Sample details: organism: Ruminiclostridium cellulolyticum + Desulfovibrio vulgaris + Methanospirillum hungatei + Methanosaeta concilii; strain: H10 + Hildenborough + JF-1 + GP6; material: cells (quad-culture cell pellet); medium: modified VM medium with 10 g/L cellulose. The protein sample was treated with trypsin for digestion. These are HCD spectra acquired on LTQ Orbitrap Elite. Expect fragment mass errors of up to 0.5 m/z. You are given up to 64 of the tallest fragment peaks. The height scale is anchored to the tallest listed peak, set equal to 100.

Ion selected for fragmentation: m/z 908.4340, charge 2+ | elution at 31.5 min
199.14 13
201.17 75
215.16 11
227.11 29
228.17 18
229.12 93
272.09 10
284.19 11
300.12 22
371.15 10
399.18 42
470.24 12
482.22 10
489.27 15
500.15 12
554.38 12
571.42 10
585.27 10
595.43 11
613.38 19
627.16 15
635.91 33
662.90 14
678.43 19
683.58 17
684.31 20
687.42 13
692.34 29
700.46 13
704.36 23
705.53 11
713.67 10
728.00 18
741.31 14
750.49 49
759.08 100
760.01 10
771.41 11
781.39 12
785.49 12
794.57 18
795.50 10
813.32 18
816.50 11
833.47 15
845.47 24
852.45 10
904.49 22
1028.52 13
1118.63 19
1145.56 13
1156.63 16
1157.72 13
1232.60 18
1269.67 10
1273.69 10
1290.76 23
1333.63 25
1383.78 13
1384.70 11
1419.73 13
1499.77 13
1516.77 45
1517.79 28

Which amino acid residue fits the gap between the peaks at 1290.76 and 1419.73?
gap=128.97; residue=glutamate (E); residue mass=129.04

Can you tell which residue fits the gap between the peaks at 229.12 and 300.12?
The residue matching the gap of 71.00 is alanine (A), residue mass 71.04.

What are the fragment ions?
y4	489.27
y6	704.36
y7	833.47
y8	904.49
y10	1118.63
y12	1290.76
y13	1419.73
y14	1516.77
y14²⁺	759.08
y15²⁺	794.57
b2	229.12
b3	300.12
y6-NH3	687.42
y7-NH3	816.50
y14-NH3	1499.77
b8-H2O	781.39
a2	201.17
a8	771.41
b15²⁺ or y15-H2O²⁺	785.49
y6 isotope	705.53
y14 isotope	1517.79

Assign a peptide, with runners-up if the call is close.
#1 DIAPEGDTLAETNKNLD (prob. 0.99)

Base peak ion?
The m/z 759.08 peak is y14²⁺, meaning the last 14 residues (PEGDTLAETNKNLD), charge 2+.

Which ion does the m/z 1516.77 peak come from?
m/z 1516.77 is y14: the last 14 residues (PEGDTLAETNKNLD), charge 1+.

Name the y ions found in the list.
y4, y6, y7, y8, y10, y12, y13, y14 and y15.